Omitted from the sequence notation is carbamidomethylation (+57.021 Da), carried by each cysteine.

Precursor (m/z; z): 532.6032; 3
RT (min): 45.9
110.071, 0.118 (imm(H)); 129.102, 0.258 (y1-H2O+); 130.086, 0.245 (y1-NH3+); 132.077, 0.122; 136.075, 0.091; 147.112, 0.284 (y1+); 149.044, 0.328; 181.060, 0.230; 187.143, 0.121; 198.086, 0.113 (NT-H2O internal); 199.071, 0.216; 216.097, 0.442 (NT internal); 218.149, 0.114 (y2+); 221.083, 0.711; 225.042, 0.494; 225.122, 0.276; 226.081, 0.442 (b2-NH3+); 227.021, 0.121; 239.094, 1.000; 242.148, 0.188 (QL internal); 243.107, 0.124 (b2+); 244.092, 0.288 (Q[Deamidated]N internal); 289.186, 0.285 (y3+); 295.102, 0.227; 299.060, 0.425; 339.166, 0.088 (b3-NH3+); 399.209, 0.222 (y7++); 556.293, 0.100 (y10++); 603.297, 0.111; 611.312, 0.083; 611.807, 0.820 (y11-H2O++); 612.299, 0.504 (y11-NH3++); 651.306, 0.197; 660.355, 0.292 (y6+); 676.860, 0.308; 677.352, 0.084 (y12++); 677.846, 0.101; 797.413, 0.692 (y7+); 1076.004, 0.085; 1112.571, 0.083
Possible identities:
1) NQLQ[Deamidated]NTVHELEAAK (confidence 50%)
2) NQLQN[Deamidated]TVHELEAAK (confidence 40%)
3) N[Deamidated]QLQNTVHELEAAK (confidence 5%)
The site of the modification is ambiguous.

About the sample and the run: Sample: Homo sapiens. enzyme=trypsin. Note that fragmentation was by HCD.